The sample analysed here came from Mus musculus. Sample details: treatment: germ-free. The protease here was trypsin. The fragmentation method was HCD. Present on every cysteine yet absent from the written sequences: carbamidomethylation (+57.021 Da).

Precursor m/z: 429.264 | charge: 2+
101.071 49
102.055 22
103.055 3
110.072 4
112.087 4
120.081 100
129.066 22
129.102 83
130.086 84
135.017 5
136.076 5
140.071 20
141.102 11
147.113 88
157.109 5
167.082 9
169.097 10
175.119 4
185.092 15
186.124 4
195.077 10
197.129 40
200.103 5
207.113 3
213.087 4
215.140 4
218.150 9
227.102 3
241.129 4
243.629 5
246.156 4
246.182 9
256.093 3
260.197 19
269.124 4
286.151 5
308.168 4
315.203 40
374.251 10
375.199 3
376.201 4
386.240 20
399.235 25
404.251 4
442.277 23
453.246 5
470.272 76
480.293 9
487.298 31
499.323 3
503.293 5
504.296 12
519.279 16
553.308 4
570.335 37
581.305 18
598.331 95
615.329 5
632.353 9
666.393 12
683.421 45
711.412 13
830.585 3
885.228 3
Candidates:
  REIAQLK [90%]
Mods: none; Elemental formula: C37H68N12O11; Share of listed intensity explained: 57%
Marked peaks: 101.071: Q immonium; 102.055: E immonium; 112.087: R-NH3 immonium; 129.102: y1-H2O; 130.086: y1-NH3; 147.113: y1; 260.197: y2; 269.124: b2-NH3; 286.151: b2; 399.235: b3; 442.277: a4; 453.246: b4-NH3; 470.272: b4; 570.335: a5; 581.305: b5-NH3; 598.331: b5; 683.421: a6; 711.412: b6